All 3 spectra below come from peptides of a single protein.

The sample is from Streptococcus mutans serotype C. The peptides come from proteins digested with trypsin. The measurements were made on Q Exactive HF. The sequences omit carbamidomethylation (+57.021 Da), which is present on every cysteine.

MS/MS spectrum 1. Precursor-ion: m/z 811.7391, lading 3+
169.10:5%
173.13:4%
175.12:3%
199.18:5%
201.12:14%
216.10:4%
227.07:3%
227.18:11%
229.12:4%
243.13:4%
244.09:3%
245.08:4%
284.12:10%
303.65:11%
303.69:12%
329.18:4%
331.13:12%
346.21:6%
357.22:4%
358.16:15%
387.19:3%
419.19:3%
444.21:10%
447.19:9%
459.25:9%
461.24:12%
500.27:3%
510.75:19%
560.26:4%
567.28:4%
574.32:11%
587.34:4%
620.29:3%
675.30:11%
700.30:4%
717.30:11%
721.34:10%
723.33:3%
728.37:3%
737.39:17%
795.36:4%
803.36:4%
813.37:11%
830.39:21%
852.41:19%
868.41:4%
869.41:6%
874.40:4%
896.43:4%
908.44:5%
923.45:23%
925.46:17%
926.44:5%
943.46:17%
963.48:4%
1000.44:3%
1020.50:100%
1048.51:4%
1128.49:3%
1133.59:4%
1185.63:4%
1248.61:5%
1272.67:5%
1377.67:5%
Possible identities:
#1 TNDLGTDILIEDIPADYLDQAK (0.99)
Marked peaks: internal PA (169.10), internal IL-CO (199.18), y2-NH3 (201.12), b2 (216.10), internal ED-H2O (227.07), internal IL (227.18), internal DL (229.12), internal IE (243.13), internal DQ (244.09), internal ED (245.08), internal PAD (284.12), y3-NH3 (329.18), b3 (331.13), y3 (346.21), internal IED (358.16), internal DLGT (387.19), b4 (444.21), internal PADY (447.19), y4 (461.24), y9²⁺ (510.75), y5 (574.32), internal PADYLD (675.30), b7 (717.30), y6 (737.39), b8-NH3 (813.37), b8 (830.39), y7 (852.41), y8 (923.45), b9-H2O (925.46), b9-NH3 (926.44), b9 (943.46), y9 (1020.50), y10 (1133.59), y11 (1248.61), y12 (1377.67)

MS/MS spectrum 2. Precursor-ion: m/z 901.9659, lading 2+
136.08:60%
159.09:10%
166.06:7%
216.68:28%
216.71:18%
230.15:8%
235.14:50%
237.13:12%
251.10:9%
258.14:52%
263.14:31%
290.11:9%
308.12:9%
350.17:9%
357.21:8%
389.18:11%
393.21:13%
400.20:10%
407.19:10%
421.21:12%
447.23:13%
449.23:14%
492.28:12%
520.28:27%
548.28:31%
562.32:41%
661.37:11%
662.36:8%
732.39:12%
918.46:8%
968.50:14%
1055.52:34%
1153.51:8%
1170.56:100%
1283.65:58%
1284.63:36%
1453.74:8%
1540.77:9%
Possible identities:
#1 VYSGILN[+0.9840]SGSYVLNTSK (0.99)
Marked peaks: immonium Y (136.08), a2 (235.14), internal YS (251.10), internal SGI (258.14), b2 (263.14), internal YSG-H2O (290.11), internal YSG (308.12), b3 (350.17), b4-H2O (389.18), b4 (407.19), internal YSGI (421.21), y4 (449.23), a5 (492.28), b5 (520.28), y5 (562.32), y9 (968.50), y11 (1170.56), y12 (1283.65), y14 (1453.74), y15 (1540.77)

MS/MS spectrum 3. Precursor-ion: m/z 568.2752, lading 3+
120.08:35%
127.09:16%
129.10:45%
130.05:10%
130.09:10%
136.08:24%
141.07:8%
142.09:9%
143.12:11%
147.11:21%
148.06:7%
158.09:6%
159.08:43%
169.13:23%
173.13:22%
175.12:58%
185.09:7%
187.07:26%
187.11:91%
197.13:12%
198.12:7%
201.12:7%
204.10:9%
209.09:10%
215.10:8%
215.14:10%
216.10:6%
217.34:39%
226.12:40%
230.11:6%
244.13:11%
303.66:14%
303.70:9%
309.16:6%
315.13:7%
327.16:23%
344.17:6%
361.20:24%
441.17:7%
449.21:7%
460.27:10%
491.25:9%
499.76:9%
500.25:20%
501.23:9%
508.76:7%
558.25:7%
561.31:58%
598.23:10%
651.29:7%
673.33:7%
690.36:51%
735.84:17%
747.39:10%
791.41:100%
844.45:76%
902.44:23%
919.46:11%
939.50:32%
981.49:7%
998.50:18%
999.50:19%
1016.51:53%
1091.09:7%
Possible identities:
#1 DAQSGVEPQTETVWR (0.99)
Marked peaks: y1-NH3 (158.09), a2 (159.08), internal TV-CO (173.13), y1 (175.12), b2 (187.07), internal PQ-CO (198.12), internal TV (201.12), internal QS (216.10), internal PQ (226.12), internal QT (230.11), internal SGV (244.13), b3 (315.13), y2-NH3 (344.17), y2 (361.20), y3 (460.27), y8-H2O²⁺ (499.76), y8-NH3²⁺ (500.25), y8²⁺ (508.76), b6 (558.25), y4 (561.31), y5-NH3 (673.33), y5 (690.36), y6 (791.41), y7-NH3 (902.44), y7 (919.46), y8-H2O (998.50), y8-NH3 (999.50), y8 (1016.51)

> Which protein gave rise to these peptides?
Elongation factor G (fusA, Q8DVV4).

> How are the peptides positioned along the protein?
DAQSGVEPQTETVWR (107-121), TNDLGTDILIEDIPADYLDQAK (187-208), VYSGILNSGSYVLNTSK (329-345).

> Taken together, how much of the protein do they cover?
Coverage: 54 of 693 residues, 8%.